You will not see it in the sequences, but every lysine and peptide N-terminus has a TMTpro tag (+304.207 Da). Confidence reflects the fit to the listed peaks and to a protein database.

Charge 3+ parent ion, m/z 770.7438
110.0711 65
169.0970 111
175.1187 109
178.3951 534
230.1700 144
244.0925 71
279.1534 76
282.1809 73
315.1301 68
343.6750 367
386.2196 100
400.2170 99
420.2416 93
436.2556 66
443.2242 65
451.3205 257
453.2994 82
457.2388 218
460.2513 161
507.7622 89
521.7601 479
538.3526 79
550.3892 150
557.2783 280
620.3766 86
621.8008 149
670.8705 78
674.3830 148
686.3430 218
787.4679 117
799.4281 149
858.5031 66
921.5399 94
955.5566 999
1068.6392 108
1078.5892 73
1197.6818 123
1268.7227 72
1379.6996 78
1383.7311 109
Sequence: DHEINEAELPALTLPTSR (confidence 0.99)
Mods: only the fixed ones
Precursor error: -4.0 ppm
Matched intensity: 69%
From protein: ATP-dependent RNA helicase HCA4 (HCA4, P20448)
Protein positions: 573-590
Species: Saccharomyces cerevisiae
Neutral mass: 2309.210 Da
Stretches of unproven order: T13-L14, P15-S17
Ion assignments:
y1	175.1187
y4	460.2513
y6	674.3830
y7	787.4679
y8	858.5031
y9	955.5566
y10	1068.6392
y11	1197.6818
y12	1268.7227
b1	420.2416
b2++	279.1534
b3	686.3430
b3++	343.6750
b4	799.4281
b4++	400.2170
b5++	457.2388
b6++	521.7601
b7++	557.2783
b8++	621.8008
y4-NH3	443.2242
int(PA)	169.0970
int(NE)	244.0925
int(LPA)	282.1809
int(NEA)	315.1301
imm(H)	110.0711

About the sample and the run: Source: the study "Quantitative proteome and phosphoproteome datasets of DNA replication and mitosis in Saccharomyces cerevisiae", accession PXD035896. The biological material was derived from Saccharomyces cerevisiae. Conditions of this sample: strain: W303; material: cells; genotype: wild type; medium: YEPD (yeast extract, peptone, glucose); method: TMT isobaric labelling. Protease for the digest: trypsin. The spectra were recorded with HCD fragmentation.